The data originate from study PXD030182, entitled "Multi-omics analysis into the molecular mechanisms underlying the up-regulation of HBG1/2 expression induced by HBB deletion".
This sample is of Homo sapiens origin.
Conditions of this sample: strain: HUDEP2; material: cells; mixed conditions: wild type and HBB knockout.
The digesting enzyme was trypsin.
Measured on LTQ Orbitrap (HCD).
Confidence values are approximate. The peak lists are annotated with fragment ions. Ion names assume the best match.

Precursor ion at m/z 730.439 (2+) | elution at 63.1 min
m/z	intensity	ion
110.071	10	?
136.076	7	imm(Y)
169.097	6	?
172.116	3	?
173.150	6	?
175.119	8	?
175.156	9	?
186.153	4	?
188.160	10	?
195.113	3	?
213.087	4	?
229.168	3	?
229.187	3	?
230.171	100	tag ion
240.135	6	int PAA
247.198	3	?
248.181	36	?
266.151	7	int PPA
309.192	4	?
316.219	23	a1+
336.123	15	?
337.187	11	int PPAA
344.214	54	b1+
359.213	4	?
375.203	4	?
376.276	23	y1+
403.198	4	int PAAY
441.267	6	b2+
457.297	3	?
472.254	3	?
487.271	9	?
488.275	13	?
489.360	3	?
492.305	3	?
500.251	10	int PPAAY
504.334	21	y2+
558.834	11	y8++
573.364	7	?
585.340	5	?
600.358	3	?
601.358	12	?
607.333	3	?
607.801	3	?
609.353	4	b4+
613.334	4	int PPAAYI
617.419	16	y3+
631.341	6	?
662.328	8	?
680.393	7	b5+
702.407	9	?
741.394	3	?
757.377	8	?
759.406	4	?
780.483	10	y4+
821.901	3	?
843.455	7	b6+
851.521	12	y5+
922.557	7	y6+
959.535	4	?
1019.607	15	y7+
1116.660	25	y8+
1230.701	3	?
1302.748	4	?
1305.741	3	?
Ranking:
1. (tmt)-NPPAAYIQK(tmt) (prob. 99%)
PTMs: a TMT 6/10/11-plex tag on the N-terminus and a TMT 6/10/11-plex tag on K9
Molecular formula: C62[13C]8H112N14[15N]2O17
Calculated monoisotopic mass: 1458.8600 Da
Backbone bonds with an ion: 8 of 8
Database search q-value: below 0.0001
Stretches of unproven order: none